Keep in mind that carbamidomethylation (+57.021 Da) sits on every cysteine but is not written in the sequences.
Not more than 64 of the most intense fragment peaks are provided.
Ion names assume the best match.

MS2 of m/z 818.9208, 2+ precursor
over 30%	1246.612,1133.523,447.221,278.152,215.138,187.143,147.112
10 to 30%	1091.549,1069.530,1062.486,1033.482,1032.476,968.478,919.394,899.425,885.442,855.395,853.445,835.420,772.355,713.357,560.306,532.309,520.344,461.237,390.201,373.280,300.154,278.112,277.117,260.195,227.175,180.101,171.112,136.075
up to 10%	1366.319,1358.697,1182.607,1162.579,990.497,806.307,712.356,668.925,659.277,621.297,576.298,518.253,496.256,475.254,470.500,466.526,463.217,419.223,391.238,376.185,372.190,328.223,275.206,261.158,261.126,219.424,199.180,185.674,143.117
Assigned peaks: y1 at 147.112, y2 at 278.152, y3 at 391.238, y7 at 853.445, y8 at 990.497, y9 at 1091.549, y10 at 1162.579, b2 at 215.138, b3 at 328.223, b4 at 475.254, b8 at 899.425, b9 at 1062.486, b10 at 1133.523, b11 at 1246.612, y2-NH3 at 261.126, y12-CH4SO at 1358.697, b10-CH4SO at 1069.530, b11-CH4SO at 1182.607, a2 at 187.143, internal II-CO at 199.180, internal II at 227.175, internal DYAL at 463.217, immonium Y at 136.075
Possible sequences:
#1 TIIM[Oxidation]ATHDYALLMK 0.99
Calculated mass: 1635.8364 Da | Mass error: -5.7 ppm | Intensity explained: 52% | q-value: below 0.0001 | Residues whose order the peaks leave open: T1-I2

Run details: The sample under study is from Flavobacterium johnsoniae UW101. Recorded for this sample: strain: UW101; material: soluble fraction; extract: SDS-PAGE gel bands, trypsin digest. Peptides were produced with trypsin as the protease. The spectra were recorded on Orbitrap Fusion Lumos.